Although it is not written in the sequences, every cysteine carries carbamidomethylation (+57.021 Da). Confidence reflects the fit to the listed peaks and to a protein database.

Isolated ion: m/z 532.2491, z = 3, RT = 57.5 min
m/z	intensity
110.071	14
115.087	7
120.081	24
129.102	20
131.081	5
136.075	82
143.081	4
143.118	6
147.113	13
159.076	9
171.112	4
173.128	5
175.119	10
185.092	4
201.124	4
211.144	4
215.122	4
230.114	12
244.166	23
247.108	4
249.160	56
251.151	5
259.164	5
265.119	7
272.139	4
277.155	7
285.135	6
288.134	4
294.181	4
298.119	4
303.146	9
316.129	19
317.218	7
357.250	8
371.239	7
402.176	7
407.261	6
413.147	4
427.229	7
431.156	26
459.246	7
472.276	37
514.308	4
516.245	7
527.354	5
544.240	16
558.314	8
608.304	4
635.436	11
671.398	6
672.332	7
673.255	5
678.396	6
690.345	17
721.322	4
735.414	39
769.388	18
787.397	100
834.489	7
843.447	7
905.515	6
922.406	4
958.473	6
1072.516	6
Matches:
- EYVMNDGDIVHFR (firm)
Mods: none
Mass error: +0.6 ppm
Bonds covered: 7 of 12
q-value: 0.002
Measured neutral mass: 1593.725 Da
Order not fixed by the main ion series: E1-M4, G7-D8, H11-F12
Interpreted peaks:
110.071  imm H
120.081  imm F
136.075  imm Y
175.119  y1
265.119  a2
459.246  y3
558.314  y4
671.398  y5
843.447  y7
958.473  y8
1072.516  y9

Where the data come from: Protein cleavage by trypsin. The peptides were measured on Orbitrap Exploris 480.